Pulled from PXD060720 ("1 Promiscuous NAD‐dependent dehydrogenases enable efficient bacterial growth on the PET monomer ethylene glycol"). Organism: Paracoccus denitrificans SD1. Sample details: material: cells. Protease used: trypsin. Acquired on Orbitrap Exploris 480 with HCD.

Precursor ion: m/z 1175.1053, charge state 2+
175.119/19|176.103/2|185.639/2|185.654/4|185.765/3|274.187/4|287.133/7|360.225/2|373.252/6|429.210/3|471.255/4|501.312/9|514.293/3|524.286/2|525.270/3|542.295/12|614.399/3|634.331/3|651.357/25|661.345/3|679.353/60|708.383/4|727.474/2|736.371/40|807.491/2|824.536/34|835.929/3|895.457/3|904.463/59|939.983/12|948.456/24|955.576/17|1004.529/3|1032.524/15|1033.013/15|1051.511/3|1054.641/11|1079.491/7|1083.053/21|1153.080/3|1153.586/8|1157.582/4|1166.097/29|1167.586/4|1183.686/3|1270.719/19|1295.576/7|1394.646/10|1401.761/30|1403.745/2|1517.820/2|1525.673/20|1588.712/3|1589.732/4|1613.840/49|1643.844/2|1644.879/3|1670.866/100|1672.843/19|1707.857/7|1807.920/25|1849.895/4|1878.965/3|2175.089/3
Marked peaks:
175.119 → y1
274.187 → y2
373.252 → y3
501.312 → y4
614.399 → y5
727.474 → y6
824.536 → y7
955.576 → y8
1054.641 → y9
1183.686 → y10
1270.719 → y11
1401.761 → y12
1613.840 → y14
1670.866 → y15
835.929 → y15²⁺
1807.920 → y16
904.463 → y16²⁺
1878.965 → y17
939.983 → y17²⁺
1032.524 → y19²⁺
1083.053 → y20²⁺
471.255 → b5
542.295 → b6
679.353 → b7
736.371 → b8
948.456 → b10
1079.491 → b11
1295.576 → b13
1394.646 → b14
1525.673 → b15
2175.089 → b21
895.457 → y16-H2O²⁺
524.286 → b6-H2O
525.270 → b6-NH3
661.345 → b7-H2O
651.357 → a7
708.383 → a8
1166.097 → p-H2O²⁺
287.133 → internal TGQ
Hits: {"ALTGQAHGPDMSEVMPLLQVVR": "confident, 99%"}
Molecular formula: C101H169N29O31S2
Calculated mass: 2348.1981 Da
Precursor mass error: -0.9 ppm
Matched intensity: 86%
Cleavages seen: 18 of 21
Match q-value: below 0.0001
Precursor neutral mass: 2348.196 Da
Residues the ladder does not order: A1-L2, G4-Q5, P9-D10